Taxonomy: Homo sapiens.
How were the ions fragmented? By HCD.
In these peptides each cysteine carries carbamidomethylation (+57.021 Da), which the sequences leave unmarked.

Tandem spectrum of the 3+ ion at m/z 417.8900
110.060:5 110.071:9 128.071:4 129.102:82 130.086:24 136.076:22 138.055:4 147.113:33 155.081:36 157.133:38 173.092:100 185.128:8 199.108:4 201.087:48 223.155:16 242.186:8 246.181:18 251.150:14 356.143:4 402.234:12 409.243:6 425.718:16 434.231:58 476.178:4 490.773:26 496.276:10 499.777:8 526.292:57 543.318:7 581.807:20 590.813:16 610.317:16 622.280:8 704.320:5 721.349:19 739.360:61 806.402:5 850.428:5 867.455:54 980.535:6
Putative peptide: AEALKENSYVK
Estimated confidence: firm
Mods: none
Calculated mass: 1250.6507 Da
Species: Homo sapiens
Measured neutral mass: 1250.648 Da
Assigned peaks: 129.102 is y1-H2O | 130.086 is y1-NH3 | 136.076 is imm. Y | 147.113 is y1 | 157.133 is int(AL-CO) | 173.092 is a2 | 185.128 is int(AL) | 201.087 is b2 | 242.186 is int(LK) | 246.181 is y2 | 409.243 is y3 | 425.718 is y7-NH3²⁺ | 434.231 is y7²⁺ | 490.773 is y8²⁺ | 496.276 is y4 | 526.292 is y9²⁺ | 581.807 is y10-H2O²⁺ | 590.813 is y10²⁺ | 610.317 is y5 | 721.349 is y6-H2O | 739.360 is y6 | 850.428 is y7-NH3 | 867.455 is y7 | 980.535 is y8